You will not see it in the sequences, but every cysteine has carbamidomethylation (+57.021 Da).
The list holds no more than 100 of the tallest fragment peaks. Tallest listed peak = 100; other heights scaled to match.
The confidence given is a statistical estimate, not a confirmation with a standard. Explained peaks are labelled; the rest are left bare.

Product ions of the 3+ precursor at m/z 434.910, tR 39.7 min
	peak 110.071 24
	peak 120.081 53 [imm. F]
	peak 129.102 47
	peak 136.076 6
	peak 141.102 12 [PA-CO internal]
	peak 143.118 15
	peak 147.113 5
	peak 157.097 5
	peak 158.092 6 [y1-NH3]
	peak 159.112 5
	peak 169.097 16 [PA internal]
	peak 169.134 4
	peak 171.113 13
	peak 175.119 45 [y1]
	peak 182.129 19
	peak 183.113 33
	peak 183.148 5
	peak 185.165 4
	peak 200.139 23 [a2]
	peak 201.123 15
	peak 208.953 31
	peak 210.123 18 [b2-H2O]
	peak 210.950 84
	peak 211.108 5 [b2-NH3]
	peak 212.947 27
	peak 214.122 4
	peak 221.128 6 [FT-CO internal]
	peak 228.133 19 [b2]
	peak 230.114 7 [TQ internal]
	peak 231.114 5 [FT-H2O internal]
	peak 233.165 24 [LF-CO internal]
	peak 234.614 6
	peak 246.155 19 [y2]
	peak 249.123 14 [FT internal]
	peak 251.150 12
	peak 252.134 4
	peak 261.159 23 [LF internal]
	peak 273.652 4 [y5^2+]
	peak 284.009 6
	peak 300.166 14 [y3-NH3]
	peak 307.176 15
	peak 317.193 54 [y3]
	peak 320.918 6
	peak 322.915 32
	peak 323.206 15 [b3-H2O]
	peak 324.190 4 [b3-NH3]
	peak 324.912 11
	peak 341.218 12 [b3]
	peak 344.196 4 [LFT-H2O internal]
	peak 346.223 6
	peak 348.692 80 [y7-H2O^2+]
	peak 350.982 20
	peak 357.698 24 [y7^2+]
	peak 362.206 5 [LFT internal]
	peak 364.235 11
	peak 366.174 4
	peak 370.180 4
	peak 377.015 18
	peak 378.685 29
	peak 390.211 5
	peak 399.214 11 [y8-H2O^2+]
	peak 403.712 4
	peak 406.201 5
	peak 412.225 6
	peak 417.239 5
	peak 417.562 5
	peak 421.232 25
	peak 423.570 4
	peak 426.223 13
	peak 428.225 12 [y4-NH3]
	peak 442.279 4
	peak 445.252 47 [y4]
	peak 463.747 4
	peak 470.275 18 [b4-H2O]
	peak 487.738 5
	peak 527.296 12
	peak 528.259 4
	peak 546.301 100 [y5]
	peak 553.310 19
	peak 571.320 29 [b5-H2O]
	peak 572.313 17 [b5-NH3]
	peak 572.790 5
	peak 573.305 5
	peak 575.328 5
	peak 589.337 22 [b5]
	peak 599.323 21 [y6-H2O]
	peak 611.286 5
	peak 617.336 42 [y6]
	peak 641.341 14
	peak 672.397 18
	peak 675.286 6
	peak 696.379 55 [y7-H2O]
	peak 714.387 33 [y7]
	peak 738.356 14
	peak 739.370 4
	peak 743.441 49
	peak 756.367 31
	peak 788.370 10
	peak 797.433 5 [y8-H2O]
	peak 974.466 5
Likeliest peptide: QVLFTPATQAAR, very high, 99%
Mods: none
Calculated mass: 1301.7092 Da
Share of listed intensity explained: 53%
Protein match: E3 ubiquitin-protein ligase UBR4 (UBR4, Q5T4S7)
Protein positions: 4131-4142
Species: Homo sapiens
Measured neutral mass: 1301.708 Da
Residues the ladder does not order: Q1-V2, F4-T5

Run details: The analysed material came from Homo sapiens. Proteins were proteolysed with trypsin. Fragmentation technique: HCD.